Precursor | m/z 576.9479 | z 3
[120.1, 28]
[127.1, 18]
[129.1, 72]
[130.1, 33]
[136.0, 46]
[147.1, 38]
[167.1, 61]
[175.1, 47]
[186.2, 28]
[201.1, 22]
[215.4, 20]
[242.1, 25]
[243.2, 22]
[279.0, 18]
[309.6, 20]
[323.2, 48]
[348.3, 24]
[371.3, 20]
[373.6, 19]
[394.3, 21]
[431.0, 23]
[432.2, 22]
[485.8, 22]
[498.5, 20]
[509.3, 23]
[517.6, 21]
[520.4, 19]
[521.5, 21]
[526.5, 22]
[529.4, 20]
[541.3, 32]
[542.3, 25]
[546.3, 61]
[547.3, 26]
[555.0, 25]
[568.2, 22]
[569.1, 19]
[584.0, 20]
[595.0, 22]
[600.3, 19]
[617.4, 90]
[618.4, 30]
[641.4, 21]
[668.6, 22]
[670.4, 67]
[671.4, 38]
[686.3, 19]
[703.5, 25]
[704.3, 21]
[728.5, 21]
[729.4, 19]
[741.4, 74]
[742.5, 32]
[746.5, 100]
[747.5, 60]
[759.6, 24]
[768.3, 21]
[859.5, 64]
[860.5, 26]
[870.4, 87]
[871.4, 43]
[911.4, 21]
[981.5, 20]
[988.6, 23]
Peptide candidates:
- H(+57.02)QAFEAEIEANKER	likely
- (+57.02)-HQAFEAEIEANKER	long shot
Same sequence; the site is what is uncertain.
Species: Exaiptasia diaphana
Observed mass: 1727.822 Da
What each peak is (best match):
120.1 → immonium F
167.1 → a1
175.1 → y1
323.2 → b2
371.3 → b6(2+)
394.3 → b3
521.5 → y9-18(2+)
541.3 → b4
546.3 → y4
547.3 → y4 iso1
595.0 → y10(2+)
617.4 → y5
618.4 → y5 iso1
668.6 → y11(2+)
670.4 → b5
671.4 → b5 iso1
728.5 → y6-18
741.4 → b6
742.5 → b6 iso1
746.5 → y6
747.5 → y6 iso1
768.3 → y13(2+)
859.5 → y7
860.5 → y7 iso1
870.4 → b7
871.4 → b7 iso1
988.6 → y8

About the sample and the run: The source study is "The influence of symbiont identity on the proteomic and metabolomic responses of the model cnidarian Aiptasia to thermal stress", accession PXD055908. Source species: Exaiptasia diaphana. Sample conditions: material: host tissue fraction (symbionts removed). The sample was digested using trypsin. MS2 spectra: HCD, acquired on Orbitrap Fusion Lumos. MS2 resolution: low (0.5 m/z tolerance).